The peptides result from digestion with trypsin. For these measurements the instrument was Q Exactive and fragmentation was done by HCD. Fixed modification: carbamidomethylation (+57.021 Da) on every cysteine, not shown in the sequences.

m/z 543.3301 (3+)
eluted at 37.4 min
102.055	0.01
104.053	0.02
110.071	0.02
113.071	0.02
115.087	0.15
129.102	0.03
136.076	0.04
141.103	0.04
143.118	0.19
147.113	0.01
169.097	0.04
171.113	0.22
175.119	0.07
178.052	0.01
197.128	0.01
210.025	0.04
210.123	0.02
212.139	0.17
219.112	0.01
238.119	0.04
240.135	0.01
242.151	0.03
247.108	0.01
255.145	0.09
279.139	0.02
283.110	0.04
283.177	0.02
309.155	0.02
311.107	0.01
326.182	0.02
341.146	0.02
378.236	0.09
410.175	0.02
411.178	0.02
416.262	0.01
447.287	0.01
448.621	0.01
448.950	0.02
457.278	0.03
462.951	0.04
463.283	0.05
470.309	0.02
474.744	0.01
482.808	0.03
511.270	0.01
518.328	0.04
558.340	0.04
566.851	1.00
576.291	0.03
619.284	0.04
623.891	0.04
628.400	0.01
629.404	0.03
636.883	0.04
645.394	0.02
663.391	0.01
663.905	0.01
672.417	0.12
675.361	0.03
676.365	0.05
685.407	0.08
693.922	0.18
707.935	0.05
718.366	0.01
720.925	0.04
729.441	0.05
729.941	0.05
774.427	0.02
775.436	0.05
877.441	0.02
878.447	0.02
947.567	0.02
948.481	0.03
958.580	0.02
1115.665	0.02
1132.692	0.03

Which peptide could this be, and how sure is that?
{"AVAPR[Deamidated]PAAGPLRPVVR": "90%"}

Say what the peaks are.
[(175.119, "y1"), (470.309, "y4"), (447.287, "y8(2+)"), (482.808, "y9(2+)"), (518.328, "y10(2+)"), (1132.692, "y11"), (566.851, "y11(2+)"), (645.394, "y12(2+)"), (693.922, "y13(2+)"), (462.951, "y13(3+)"), (729.441, "y14(2+)"), (171.113, "b2"), (242.151, "b3"), (1115.665, "y11-17"), (558.340, "y11-17(2+)"), (636.883, "y12-17(2+)"), (685.407, "y13-17(2+)"), (720.925, "y14-17(2+)"), (240.135, "b5-17(2+)"), (774.427, "b9-18"), (143.118, "a2"), (141.103, "internal-AP-28"), (169.097, "internal-AP"), (197.128, "internal-PV"), (255.145, "internal-PR[Deamidated]"), (326.182, "internal-APR[Deamidated]"), (463.283, "y13(3+) isotope"), (729.941, "y14(2+) isotope")]